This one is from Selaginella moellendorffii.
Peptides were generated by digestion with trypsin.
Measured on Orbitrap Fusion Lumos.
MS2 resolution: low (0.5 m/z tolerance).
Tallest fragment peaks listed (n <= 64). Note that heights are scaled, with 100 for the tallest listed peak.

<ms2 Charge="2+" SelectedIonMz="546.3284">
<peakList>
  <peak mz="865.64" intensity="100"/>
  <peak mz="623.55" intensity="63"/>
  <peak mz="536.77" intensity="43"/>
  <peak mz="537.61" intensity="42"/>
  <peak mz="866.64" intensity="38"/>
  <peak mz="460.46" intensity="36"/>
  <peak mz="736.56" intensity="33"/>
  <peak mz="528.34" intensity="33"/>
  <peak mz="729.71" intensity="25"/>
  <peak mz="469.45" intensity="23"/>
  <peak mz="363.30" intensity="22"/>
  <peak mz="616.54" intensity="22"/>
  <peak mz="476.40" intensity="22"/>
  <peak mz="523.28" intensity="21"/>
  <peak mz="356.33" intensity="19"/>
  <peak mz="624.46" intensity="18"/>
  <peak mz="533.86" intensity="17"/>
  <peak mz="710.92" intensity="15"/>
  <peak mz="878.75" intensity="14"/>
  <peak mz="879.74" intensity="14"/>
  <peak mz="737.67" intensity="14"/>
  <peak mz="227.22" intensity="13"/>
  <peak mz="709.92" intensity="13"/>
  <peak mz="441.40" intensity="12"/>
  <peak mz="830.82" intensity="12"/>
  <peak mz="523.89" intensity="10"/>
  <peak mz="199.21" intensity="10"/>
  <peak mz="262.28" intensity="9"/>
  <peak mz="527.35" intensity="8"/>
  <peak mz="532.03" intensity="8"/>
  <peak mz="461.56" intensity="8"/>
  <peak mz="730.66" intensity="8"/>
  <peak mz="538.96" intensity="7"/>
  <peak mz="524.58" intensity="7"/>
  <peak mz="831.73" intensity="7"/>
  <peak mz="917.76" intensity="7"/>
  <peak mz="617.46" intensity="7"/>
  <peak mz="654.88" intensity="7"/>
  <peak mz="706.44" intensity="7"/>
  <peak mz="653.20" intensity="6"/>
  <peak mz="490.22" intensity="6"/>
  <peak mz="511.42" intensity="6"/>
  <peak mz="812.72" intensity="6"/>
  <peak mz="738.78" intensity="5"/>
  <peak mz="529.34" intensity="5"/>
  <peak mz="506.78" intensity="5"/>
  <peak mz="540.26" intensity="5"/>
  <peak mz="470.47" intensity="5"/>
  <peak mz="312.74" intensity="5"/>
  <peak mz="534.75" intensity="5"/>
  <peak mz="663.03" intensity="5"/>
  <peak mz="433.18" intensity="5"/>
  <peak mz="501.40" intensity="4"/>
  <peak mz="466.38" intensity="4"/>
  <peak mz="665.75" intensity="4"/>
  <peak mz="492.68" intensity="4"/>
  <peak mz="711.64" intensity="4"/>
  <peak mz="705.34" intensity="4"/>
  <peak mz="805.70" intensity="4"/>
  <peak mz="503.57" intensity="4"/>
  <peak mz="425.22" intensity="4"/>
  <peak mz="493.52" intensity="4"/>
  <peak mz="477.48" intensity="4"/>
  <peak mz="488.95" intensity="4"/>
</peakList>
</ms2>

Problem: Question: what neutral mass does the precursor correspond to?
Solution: In daltons, 1090.642, from (m/z − 1.00728) × 2.

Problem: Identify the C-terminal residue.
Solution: Arginine, written R.

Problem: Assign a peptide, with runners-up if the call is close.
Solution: LLEIFLTSR
ID confidence: 99%

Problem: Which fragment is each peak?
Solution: 865.64 [y7]; 623.55 [y5]; 866.64 [y7+i]; 736.56 [y6]; 729.71 [b6]; 469.45 [b4]; 363.30 [y3]; 616.54 [b5]; 476.40 [y4]; 356.33 [b3]; 624.46 [y5+i]; 737.67 [y6+i]; 227.22 [b2]; 441.40 [a4]; 199.21 [a2]; 262.28 [y2]; 730.66 [b6+i]; 917.76 [b8]; 617.46 [b5+i]; 812.72 [b7-18]; 470.47 [b4+i]; 711.64 [b6-18]; 477.48 [y4+i]